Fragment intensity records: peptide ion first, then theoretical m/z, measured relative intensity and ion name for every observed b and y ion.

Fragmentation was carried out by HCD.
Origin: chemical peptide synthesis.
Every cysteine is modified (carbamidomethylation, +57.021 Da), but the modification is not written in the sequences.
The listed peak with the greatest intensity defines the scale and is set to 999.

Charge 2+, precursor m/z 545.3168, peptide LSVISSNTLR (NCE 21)
175.1190 30 y1
201.1234 240 b2
288.2030 20 y2
300.1918 330 b3
389.2507 20 y3
395.7245 40 y7^2+
413.2758 240 b4
445.2587 290 y8^2+
488.7747 50 y9^2+
500.3079 60 b5
503.2936 60 y4
590.3256 240 y5
677.3577 999 y6
790.4418 619 y7
889.5101 230 y8
976.5422 100 y9

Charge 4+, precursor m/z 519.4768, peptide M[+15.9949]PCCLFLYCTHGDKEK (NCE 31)
147.1128 120 y1
245.0954 40 b2
276.1554 30 y2
357.1825 20 y6^2+
379.8380 10 y9^3+
404.2504 70 y3
405.1261 70 b3
407.7063 20 y7^2+
417.5327 20 y10^3+
487.7216 250 y8^2+
565.1567 450 b4
569.2533 999 y9^2+
576.2988 130 y5
625.7953 809 y10^2+
678.2408 450 b5
699.3295 370 y11^2+
713.3577 140 y6
814.4053 180 y7
825.3092 140 b6
974.4360 120 y8
1137.4994 80 y9

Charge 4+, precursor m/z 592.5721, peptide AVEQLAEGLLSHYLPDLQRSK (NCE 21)
171.1128 385 b2
300.1554 72 b3
316.1979 60 y5^2+
422.2378 24 y7^2+
428.2140 48 b4
486.2684 24 y12^3+
541.2980 84 b5
542.9703 120 y14^3+
585.9844 144 y15^3+
609.6635 505 y16^3+
612.3351 12 b6
647.3582 301 y17^3+
672.3569 36 y11^2+
690.0444 241 y18^3+
728.8990 36 y12^2+
733.0586 999 y19^3+
766.0814 24 y20^3+
813.9517 60 y14^2+
843.4683 36 y7
878.4730 36 y15^2+
913.9916 72 y16^2+
970.5336 36 y17^2+